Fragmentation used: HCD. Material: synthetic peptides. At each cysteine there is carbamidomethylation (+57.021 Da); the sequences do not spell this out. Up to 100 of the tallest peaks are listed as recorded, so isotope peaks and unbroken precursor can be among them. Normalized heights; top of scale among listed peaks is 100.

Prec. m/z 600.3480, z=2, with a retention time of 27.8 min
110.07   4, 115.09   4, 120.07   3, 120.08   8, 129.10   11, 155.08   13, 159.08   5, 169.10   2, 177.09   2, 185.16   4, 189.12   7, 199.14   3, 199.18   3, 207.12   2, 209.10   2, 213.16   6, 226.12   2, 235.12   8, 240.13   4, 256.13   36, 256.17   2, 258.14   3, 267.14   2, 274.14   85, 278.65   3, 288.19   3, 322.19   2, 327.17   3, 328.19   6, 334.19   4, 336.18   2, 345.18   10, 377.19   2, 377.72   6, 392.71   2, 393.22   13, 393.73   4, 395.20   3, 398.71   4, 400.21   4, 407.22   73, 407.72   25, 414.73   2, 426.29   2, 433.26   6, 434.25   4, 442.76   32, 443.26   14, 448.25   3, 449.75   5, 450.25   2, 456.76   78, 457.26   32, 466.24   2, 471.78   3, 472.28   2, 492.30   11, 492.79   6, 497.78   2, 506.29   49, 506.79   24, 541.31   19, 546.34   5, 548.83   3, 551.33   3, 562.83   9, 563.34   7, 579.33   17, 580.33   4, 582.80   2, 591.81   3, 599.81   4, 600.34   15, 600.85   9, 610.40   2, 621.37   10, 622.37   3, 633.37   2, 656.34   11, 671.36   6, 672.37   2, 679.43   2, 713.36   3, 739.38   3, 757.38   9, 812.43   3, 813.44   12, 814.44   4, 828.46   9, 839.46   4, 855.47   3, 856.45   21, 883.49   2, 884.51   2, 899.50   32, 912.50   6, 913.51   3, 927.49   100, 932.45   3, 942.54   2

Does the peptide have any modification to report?
None.

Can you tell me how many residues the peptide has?
It contains 11 residues.

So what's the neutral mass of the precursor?
It is 1198.681 Da, since (m/z − 1.00728) × 2 gives that value.

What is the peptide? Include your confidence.
KEHAIPHVVLG [99%]

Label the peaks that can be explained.
- H immonium, 110.07
- y_2+, 189.12
- b_2-H2O+, 240.13
- b_2+, 258.14
- y_3+, 288.19
- int HAI, 322.19
- int PHV, 334.19
- b_3-H2O+, 377.19
- b_3+, 395.20
- b_7-NH3++, 398.71
- b_7++, 407.22
- b_7++ M+1, 407.72
- int PHVV, 433.26
- b_8-NH3++, 448.25
- b_8++, 456.76
- b_8++ M+1, 457.26
- b_4+, 466.24
- y_9++, 471.78
- y_9++ M+1, 472.28
- b_9-NH3++, 497.78
- b_9++, 506.29
- b_9++ M+1, 506.79
- int PHVVL, 546.34
- a_5+, 551.33
- b_10++, 562.83
- b_10++ M+1, 563.34
- b_5+, 579.33
- b_5+ M+1, 580.33
- precursor++, 600.34
- y_6+, 621.37
- y_6+ M+1, 622.37
- b_7+, 813.44
- b_7+ M+1, 814.44
- a_8+, 884.51
- b_8+, 912.50
- b_8+ M+1, 913.51
- y_9+, 942.54